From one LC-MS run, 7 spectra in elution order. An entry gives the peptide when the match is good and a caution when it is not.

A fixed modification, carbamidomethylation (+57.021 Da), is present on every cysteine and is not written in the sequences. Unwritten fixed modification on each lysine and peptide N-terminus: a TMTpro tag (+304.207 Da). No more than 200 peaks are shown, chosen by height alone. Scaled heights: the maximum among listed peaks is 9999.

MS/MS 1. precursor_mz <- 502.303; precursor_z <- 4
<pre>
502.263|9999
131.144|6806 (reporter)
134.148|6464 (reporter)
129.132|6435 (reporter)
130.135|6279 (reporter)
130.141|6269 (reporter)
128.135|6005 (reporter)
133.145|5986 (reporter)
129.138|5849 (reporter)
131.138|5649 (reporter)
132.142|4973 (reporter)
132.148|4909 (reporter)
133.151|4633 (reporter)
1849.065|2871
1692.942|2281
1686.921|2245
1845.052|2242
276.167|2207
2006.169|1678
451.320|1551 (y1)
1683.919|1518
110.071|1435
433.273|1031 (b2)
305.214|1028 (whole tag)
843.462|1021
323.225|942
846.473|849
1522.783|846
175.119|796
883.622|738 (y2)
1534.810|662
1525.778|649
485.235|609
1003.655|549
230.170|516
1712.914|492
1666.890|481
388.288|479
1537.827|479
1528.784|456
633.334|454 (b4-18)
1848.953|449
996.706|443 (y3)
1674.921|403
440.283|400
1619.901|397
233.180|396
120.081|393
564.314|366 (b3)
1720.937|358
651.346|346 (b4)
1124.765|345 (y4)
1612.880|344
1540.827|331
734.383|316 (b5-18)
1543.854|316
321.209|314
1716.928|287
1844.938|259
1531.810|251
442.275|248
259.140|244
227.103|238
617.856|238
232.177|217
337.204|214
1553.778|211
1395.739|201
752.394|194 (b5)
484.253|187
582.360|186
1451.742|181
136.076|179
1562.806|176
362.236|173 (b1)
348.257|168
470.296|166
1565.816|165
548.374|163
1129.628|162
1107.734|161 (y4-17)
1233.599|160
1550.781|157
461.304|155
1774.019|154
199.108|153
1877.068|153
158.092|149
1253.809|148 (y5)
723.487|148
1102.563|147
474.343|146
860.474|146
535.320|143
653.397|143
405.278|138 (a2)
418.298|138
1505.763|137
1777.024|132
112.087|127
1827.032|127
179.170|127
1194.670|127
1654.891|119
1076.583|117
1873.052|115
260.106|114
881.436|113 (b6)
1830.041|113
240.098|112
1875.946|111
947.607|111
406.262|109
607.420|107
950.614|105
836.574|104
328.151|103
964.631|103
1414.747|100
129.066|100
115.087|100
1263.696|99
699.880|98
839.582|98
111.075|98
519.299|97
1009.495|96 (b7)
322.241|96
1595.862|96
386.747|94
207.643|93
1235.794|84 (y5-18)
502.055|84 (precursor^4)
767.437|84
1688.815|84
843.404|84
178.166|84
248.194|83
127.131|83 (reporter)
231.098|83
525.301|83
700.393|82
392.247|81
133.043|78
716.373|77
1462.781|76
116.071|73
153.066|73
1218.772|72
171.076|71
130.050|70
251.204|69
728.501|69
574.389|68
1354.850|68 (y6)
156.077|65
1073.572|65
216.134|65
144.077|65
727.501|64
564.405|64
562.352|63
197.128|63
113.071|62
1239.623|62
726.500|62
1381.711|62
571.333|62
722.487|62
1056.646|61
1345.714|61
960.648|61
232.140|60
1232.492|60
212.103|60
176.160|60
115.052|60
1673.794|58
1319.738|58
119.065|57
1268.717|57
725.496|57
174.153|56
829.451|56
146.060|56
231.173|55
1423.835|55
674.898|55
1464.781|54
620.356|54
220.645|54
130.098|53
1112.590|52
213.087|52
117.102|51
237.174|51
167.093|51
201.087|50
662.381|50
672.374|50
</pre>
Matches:
1) GAMSTEQIKK selected as M+1 0.99
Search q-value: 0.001 | Organism: Rattus norvegicus

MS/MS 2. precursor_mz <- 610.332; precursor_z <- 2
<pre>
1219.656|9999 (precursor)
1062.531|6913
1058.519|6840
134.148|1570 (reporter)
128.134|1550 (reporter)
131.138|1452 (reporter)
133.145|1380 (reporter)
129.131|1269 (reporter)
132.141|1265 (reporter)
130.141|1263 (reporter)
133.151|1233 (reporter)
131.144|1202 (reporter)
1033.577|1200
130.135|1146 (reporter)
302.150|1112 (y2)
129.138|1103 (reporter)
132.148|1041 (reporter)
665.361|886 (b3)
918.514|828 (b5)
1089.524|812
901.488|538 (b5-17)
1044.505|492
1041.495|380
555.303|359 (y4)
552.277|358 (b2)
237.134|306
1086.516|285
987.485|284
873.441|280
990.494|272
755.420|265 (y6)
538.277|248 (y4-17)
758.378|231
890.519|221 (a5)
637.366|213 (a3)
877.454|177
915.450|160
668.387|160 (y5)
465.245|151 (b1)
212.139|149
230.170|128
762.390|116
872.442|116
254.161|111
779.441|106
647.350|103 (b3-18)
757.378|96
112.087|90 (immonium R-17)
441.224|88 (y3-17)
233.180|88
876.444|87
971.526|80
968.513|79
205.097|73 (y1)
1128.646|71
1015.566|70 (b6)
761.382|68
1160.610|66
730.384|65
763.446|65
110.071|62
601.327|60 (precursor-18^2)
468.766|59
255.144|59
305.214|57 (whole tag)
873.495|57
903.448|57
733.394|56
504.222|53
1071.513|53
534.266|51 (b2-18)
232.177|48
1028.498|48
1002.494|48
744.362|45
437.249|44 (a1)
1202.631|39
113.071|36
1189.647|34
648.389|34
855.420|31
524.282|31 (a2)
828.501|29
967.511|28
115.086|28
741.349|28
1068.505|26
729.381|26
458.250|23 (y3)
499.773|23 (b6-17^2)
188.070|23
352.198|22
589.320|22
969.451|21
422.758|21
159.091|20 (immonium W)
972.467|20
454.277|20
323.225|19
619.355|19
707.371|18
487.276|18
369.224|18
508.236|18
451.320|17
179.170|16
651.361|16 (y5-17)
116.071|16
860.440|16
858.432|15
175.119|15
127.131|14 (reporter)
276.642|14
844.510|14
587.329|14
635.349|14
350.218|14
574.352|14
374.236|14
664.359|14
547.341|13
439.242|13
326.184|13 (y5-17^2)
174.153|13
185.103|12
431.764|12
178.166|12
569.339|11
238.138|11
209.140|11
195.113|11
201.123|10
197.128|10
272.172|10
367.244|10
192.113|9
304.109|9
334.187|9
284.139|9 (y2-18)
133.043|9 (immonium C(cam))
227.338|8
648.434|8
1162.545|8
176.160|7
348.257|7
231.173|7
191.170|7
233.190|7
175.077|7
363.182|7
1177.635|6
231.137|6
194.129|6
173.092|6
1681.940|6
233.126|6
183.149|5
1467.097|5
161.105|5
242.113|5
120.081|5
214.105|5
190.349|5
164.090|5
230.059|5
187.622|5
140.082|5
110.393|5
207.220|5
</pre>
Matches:
1) CSLPRPW 0.60
2) none of these 0.40

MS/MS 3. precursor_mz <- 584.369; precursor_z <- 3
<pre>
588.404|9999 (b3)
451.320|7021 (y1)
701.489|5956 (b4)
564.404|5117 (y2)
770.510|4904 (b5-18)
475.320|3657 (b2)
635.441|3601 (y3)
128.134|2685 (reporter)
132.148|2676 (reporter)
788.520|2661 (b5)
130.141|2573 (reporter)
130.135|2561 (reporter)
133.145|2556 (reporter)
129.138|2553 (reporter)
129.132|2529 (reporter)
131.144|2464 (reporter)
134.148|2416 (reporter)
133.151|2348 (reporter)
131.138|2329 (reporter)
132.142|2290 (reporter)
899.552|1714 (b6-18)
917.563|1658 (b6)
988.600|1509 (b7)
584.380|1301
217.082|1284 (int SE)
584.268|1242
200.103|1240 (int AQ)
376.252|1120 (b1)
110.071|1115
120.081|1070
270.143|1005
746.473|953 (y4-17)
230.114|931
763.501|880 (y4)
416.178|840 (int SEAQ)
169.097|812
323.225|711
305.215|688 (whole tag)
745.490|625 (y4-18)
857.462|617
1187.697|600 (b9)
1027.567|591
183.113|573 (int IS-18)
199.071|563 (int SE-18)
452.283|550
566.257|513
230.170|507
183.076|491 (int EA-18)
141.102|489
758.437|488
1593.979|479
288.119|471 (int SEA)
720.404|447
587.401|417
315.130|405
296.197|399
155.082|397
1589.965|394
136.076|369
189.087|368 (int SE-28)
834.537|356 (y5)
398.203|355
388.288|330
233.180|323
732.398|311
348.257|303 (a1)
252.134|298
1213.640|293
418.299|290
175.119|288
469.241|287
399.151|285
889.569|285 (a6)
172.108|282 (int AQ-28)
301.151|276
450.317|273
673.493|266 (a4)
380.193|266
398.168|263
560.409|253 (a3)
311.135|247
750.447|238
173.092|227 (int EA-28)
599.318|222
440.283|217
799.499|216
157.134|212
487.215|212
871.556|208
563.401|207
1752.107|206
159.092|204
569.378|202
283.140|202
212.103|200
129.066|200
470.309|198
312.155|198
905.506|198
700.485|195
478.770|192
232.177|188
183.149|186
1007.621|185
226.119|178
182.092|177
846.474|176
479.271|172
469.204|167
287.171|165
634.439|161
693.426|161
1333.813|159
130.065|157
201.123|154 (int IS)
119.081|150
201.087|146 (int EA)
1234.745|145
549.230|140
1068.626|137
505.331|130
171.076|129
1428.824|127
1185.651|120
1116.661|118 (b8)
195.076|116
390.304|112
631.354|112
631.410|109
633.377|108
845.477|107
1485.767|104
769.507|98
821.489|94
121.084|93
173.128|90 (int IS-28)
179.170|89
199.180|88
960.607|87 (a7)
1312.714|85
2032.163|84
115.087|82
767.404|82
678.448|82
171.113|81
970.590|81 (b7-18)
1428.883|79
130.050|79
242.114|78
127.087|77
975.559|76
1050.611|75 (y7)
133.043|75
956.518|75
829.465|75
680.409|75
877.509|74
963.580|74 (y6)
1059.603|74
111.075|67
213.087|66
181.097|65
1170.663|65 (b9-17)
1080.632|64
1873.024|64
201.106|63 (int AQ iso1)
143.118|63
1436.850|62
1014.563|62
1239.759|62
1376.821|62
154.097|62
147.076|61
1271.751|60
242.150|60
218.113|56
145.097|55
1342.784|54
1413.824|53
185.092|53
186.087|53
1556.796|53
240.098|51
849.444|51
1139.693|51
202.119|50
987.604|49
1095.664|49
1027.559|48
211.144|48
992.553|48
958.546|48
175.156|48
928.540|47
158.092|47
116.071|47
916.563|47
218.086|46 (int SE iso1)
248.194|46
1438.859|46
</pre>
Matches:
1) AVLISEAQAIK 0.99
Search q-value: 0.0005 | Peptide ends: one end was not made by the enzyme

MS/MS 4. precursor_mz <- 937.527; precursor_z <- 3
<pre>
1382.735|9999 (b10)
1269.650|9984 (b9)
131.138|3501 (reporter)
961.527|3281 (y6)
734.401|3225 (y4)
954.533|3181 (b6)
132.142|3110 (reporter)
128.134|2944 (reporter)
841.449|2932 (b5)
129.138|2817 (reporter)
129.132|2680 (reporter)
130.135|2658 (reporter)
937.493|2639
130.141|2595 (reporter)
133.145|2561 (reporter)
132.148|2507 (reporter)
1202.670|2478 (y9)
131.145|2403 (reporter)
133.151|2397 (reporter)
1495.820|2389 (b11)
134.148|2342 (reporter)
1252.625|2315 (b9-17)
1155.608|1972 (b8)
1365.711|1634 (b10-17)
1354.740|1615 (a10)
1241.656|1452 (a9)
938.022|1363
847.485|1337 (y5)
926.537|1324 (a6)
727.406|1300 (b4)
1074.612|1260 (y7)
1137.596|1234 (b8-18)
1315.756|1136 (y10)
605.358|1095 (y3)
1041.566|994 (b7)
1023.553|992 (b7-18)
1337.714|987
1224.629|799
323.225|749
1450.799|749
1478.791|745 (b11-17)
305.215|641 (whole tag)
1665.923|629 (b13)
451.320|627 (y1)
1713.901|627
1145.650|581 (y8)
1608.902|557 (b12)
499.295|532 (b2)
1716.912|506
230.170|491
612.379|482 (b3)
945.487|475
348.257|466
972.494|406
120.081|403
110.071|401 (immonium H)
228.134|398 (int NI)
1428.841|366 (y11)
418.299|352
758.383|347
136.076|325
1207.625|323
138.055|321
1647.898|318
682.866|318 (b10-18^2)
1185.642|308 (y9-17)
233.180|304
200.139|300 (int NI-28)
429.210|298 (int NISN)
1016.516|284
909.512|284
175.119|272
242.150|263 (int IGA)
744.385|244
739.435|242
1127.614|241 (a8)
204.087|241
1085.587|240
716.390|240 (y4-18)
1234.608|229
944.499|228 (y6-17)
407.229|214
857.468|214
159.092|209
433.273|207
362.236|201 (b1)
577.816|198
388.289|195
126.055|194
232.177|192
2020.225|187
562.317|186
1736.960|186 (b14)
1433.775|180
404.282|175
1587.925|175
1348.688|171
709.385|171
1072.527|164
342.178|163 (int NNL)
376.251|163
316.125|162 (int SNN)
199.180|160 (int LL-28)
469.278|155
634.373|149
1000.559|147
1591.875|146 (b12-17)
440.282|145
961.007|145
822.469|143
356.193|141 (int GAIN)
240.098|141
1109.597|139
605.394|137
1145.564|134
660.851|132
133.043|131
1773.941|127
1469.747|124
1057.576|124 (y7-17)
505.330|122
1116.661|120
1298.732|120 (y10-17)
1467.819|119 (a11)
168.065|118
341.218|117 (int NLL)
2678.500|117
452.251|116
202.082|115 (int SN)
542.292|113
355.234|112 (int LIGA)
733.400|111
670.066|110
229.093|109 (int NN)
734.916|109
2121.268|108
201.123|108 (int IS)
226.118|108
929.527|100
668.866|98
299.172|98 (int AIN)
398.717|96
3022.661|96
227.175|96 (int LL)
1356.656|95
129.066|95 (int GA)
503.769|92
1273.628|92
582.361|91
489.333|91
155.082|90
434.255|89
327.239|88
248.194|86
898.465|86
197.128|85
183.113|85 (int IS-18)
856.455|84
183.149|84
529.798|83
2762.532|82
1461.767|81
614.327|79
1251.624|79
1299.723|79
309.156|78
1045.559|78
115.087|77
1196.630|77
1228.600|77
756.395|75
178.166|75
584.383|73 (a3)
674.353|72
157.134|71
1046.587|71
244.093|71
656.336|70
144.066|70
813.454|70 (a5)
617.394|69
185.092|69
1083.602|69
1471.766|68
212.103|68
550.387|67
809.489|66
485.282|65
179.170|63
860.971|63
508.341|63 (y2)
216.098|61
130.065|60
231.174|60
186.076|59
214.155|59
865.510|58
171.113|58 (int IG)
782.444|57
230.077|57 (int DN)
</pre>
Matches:
1) GHLDNISNNLLIGAINIEN[-17.0265]GK 0.75
2) none of these 0.25

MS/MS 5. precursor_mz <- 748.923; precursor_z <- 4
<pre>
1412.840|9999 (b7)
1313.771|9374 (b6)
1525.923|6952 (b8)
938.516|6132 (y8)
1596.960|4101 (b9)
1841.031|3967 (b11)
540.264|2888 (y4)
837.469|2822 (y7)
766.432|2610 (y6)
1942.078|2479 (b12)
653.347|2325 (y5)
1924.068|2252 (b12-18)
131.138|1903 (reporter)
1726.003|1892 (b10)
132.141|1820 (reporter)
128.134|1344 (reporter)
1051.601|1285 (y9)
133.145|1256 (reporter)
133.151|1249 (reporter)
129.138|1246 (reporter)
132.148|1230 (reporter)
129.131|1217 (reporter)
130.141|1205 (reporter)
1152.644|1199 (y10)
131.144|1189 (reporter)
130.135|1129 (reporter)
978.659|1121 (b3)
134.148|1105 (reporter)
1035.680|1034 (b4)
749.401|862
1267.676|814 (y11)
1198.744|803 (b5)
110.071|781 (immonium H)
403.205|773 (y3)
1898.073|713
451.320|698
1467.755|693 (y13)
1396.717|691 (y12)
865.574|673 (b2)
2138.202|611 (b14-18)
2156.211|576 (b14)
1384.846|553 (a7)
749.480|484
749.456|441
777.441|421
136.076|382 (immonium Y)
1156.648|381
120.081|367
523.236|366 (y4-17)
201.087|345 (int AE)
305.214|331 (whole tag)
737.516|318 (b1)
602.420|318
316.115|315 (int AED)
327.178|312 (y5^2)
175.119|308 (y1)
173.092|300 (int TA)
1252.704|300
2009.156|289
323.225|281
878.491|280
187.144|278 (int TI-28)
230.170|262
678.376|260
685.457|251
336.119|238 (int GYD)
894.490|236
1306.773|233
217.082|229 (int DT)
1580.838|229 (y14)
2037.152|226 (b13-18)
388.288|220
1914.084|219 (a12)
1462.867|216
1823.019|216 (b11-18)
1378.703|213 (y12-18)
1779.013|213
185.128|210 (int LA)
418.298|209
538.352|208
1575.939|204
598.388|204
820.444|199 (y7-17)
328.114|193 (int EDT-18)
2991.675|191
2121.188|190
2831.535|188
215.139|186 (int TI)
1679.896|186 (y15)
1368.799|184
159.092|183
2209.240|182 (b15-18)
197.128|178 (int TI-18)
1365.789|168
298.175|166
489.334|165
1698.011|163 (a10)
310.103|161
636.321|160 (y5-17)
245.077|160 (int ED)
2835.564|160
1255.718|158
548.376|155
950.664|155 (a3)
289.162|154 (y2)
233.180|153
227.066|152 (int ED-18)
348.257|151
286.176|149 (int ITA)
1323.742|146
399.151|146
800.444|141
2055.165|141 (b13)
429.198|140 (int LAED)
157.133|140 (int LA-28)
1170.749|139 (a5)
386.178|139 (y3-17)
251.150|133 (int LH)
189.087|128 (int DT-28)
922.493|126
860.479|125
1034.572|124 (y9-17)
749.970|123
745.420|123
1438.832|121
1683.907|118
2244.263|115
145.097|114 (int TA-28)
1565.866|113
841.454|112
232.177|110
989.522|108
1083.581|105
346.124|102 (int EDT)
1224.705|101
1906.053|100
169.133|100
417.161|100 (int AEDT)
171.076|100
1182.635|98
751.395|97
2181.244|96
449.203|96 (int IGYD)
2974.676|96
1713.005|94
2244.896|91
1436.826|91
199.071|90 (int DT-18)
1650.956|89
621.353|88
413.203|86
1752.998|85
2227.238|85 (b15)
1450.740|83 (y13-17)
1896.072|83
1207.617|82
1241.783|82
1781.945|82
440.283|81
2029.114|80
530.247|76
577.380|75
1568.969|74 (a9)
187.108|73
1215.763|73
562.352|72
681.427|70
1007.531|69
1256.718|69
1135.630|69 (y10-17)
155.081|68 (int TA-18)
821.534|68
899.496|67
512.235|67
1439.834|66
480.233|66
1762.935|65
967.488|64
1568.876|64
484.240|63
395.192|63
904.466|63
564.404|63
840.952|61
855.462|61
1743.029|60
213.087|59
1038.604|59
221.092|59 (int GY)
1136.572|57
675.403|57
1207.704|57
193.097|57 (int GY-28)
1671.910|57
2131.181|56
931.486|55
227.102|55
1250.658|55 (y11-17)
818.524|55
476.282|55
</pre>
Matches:
1) KQIGYDVLAEDTITALLHNNR 0.99
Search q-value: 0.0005 | Organism: Rattus norvegicus | Peptide ends: one end was not made by the enzyme

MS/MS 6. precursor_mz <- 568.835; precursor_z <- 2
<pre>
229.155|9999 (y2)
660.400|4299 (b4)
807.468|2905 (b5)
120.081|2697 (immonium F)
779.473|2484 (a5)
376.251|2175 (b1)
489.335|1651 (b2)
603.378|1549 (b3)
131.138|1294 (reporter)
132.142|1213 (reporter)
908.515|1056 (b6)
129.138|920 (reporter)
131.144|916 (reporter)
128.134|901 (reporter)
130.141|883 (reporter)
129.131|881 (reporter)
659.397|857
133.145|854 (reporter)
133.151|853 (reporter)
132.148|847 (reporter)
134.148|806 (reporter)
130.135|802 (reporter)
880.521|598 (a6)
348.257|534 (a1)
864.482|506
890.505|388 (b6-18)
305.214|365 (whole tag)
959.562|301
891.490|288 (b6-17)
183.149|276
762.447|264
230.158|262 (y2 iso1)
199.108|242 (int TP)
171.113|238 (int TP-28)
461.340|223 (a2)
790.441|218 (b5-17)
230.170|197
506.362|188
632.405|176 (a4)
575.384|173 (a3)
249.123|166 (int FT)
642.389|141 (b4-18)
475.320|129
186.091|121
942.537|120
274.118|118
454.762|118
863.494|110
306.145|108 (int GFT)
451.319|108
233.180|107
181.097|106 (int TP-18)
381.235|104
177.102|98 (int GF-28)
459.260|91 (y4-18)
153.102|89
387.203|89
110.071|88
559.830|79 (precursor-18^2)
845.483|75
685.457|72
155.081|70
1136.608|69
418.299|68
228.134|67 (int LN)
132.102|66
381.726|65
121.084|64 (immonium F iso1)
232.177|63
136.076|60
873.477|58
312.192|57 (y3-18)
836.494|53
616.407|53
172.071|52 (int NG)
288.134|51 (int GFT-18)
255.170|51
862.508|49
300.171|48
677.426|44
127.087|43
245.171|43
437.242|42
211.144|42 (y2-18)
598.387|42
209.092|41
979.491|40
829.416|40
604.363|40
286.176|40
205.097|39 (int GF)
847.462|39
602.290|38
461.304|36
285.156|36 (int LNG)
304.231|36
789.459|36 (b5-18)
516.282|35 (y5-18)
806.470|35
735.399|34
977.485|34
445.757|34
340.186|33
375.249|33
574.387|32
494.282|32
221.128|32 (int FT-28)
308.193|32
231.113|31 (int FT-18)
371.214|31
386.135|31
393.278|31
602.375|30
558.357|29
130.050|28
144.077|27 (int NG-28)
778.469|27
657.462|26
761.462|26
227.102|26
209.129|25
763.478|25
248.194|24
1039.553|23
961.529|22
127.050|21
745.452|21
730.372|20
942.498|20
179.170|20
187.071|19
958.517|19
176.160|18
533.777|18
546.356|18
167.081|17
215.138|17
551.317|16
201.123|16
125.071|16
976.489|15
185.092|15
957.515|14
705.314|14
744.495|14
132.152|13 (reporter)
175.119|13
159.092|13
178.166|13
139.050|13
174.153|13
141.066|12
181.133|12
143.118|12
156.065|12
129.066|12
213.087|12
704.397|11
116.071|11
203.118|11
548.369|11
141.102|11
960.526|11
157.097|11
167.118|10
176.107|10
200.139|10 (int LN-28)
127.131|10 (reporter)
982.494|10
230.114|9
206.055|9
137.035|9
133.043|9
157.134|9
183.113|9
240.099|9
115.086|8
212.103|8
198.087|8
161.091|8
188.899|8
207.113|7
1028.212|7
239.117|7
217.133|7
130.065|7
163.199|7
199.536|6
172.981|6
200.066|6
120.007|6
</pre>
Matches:
1) ALNGFTPL 0.99
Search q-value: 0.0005 | Peptide ends: one end was not made by the enzyme

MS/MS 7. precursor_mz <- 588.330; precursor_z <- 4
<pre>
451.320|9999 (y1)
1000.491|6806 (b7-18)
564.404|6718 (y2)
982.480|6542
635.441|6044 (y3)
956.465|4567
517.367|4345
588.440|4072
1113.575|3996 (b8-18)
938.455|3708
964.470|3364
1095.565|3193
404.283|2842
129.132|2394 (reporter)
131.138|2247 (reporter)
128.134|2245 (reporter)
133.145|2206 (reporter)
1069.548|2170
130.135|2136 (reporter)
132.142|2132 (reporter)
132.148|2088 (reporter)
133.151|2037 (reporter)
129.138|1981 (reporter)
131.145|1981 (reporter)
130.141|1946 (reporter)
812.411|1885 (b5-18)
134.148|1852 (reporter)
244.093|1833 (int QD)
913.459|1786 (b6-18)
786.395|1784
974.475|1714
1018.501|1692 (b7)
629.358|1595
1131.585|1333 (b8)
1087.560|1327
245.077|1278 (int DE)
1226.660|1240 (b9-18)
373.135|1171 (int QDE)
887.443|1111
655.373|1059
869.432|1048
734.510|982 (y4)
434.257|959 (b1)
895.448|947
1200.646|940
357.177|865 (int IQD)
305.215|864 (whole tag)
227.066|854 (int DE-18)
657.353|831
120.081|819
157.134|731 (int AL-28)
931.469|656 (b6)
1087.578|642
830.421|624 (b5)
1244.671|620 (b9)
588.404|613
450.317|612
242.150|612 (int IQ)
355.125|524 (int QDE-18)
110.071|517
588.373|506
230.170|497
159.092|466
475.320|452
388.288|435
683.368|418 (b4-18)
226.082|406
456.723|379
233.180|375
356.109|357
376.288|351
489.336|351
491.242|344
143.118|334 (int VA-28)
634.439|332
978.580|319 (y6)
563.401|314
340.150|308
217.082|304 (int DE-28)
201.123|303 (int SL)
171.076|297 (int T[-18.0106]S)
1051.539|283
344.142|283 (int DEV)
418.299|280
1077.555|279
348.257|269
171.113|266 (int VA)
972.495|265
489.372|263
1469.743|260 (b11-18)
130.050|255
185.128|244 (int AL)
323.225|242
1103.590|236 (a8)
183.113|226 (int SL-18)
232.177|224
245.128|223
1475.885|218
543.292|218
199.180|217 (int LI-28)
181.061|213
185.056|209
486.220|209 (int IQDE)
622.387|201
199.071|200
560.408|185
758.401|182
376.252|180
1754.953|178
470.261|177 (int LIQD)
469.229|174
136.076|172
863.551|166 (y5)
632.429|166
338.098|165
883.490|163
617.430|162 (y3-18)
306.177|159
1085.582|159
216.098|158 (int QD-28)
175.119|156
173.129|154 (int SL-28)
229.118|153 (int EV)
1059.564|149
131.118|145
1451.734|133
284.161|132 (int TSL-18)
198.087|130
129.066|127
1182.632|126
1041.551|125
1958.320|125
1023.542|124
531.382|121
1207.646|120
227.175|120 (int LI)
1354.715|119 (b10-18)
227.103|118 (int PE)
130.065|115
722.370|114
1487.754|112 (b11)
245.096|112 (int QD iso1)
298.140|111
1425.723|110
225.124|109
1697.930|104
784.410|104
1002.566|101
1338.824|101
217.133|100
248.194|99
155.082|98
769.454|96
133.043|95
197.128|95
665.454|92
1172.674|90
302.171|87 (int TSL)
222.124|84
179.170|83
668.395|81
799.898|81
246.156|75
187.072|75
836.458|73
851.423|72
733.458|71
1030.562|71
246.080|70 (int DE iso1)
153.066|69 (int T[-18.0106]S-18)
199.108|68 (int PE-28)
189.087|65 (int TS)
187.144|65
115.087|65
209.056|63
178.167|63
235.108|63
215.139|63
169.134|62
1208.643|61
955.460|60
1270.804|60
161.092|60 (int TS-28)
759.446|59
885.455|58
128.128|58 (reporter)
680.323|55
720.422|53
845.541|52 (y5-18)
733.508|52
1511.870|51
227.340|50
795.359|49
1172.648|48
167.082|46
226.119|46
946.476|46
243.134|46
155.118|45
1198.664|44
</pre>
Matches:
1) ET[-18.0106]SPETSLIQDEVALK 0.50
2) ETS[-18.0106]PETSLIQDEVALK 0.35
3) none of these 0.15
Localization is not certain.
Organism: Rattus norvegicus

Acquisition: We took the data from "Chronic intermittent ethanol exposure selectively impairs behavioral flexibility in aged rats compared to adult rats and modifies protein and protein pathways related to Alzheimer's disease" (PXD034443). Species sampled: Rattus norvegicus. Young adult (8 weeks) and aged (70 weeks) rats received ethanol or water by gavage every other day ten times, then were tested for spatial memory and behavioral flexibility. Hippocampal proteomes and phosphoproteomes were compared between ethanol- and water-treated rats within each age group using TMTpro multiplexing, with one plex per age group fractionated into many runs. Sample details: material: hippocampus; time: aged (70 weeks old at start); tmt mix: ethanol gavage and water gavage rats; fraction: 10. Proteolytic enzyme: trypsin. For these measurements the instrument was Q Exactive HF.